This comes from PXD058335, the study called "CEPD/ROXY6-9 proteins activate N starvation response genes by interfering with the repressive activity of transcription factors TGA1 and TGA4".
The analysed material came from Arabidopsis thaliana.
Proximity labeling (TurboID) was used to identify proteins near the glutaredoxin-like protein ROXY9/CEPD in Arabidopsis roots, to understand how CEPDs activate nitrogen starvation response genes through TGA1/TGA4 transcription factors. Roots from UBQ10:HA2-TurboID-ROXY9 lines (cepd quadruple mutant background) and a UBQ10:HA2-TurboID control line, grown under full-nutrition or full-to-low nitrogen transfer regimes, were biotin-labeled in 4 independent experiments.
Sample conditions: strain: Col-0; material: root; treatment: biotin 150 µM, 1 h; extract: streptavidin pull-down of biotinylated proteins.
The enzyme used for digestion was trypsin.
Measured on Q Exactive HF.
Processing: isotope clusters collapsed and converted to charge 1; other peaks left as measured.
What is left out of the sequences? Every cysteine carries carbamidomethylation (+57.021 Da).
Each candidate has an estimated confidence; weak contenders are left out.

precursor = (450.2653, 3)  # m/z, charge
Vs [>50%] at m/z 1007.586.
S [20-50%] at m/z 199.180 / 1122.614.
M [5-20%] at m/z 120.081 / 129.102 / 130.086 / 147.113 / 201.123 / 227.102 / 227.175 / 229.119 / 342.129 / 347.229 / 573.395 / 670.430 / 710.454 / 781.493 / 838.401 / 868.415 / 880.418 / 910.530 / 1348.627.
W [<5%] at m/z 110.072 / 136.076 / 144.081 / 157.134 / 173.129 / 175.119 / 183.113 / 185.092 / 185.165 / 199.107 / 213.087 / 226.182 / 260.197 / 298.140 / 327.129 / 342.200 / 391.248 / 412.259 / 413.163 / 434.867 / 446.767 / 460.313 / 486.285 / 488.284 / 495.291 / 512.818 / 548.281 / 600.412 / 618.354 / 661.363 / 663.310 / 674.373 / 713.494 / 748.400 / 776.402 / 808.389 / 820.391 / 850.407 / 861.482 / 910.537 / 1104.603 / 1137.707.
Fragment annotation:
110.072,H immonium
129.102,y1-H2O
130.086,y1-NH3
147.113,y1
173.129,internal IS-CO
183.113,internal IS-H2O
185.092,internal DP-CO
199.107,internal PE-CO
199.180,a2
201.123,internal IS
213.087,internal DP
227.102,internal PE
227.175,b2
229.119,internal LD
260.197,y2
298.140,internal PEA
342.129,internal DPE
342.200,b3
347.229,y3
391.248,y7^2
413.163,internal DPEA
446.767,y8-H2O^2
460.313,y4
495.291,y9-H2O^2
548.281,internal PEAHL
573.395,y5
618.354,y11^2
661.363,internal PEAHLI
710.454,y6
781.493,y7
910.537,y8
1007.586,y9
1104.603,y10-H2O
1122.614,y10
Rank 1: LLDPEAHLISLK [secure]
Mods: none; Calculated mass: 1347.7762 Da; Matched intensity: 73%